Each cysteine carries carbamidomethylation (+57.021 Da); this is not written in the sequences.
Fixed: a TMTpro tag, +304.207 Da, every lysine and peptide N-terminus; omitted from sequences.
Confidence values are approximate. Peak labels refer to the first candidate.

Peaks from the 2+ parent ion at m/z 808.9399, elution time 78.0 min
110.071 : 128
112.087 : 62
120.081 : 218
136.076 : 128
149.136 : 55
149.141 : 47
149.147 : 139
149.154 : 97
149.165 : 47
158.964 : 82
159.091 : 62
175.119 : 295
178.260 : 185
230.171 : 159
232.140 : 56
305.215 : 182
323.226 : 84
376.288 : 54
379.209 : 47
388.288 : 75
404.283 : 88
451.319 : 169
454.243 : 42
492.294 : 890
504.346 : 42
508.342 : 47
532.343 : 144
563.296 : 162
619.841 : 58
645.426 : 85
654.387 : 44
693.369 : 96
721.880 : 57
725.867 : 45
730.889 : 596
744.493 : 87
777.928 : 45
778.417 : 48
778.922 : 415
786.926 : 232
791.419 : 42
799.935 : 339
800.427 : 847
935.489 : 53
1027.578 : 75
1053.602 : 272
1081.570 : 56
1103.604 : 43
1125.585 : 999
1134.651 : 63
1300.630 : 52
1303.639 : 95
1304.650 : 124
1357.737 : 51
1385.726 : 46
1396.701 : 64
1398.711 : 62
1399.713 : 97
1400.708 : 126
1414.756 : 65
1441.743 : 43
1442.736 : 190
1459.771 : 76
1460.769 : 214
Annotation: 175.119 [y1 +R], 232.140 [y2 +G], 379.209 [y3 +F], 492.294 [y4 +L], 404.283 [b1 +V], 532.343 [b2 +Q], 1125.585 [b7], 1385.726 [b9 +LF], 376.288 [a1], 504.346 [a2], 1357.737 [a9], 799.935 [prec-H2O^2+], 800.427 [prec-NH3^2+], 112.087 [imm R-NH3], 120.081 [imm F], 305.215 [whole tag]
Plausible peptides: {"VQQTVQDLFGR + a sodium ion in place of a proton (+21.982 Da) (site open)": "90%"}
Protein: Stress-70 protein, mitochondrial (Hspa9, P38647); Location: 395-405; Organism: Mus musculus

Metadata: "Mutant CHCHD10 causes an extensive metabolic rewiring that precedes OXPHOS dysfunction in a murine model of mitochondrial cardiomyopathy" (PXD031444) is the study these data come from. Sample from Mus musculus. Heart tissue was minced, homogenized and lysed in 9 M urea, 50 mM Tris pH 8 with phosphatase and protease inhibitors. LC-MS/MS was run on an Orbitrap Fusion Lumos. Experimental condition: material: heart. Proteins were subjected to digestion with trypsin. Note that the data were acquired on Orbitrap Fusion Lumos with HCD fragmentation.